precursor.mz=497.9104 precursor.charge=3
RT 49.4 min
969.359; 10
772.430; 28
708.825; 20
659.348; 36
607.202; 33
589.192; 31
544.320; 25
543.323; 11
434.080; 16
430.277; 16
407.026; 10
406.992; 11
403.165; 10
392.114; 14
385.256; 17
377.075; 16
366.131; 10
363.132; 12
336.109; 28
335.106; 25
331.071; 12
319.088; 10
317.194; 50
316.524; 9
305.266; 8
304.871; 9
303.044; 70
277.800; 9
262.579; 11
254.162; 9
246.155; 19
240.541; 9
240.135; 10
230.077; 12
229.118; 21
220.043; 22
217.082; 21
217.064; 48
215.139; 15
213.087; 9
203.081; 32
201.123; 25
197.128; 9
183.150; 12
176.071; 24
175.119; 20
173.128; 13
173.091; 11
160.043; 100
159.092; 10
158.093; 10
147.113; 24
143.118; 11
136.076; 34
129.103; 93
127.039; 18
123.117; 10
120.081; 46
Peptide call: DEM[+15.9949]NTILDNLAAR
Reliability: almost certain, 99%
Theoretical neutral mass: 1490.7035 Da; Precursor error: +3.9 ppm; Matched intensity: 25%; Bonds covered: 9 of 12; Protein match: Pro-glucagon (GCG, P01275); Position in protein: 153-165; Organism: Homo sapiens; Precursor neutral mass: 1490.709 Da; Specificity: one end was not made by the enzyme; Stretches of unproven order: D1-M3, N4-T5
Fragment assignments: 317.194 is y3 | 659.348 is y6 | 607.202 is b5 | 589.192 is b5-H2O | 772.430 is y7 | 544.320 is y5 | 217.082 is a2 | 175.119 is y1 | 246.155 is y2 | 430.277 is y4 | 392.114 is b3 | 363.132 is int M[+15.9949]NT | 158.093 is y1-NH3

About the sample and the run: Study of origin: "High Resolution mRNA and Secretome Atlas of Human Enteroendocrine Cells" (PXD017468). The biological source of the sample is Homo sapiens. Sample details: material: organoid conditioned medium; treatment: forskolin; dose: 10 µM; time: 24 h secretion after 5 days differentiation; extract: 10 kDa filtrate, endogenous peptides. Proteolytic enzyme: trypsin. Recorded with HCD fragmentation (instrument: Q Exactive HF).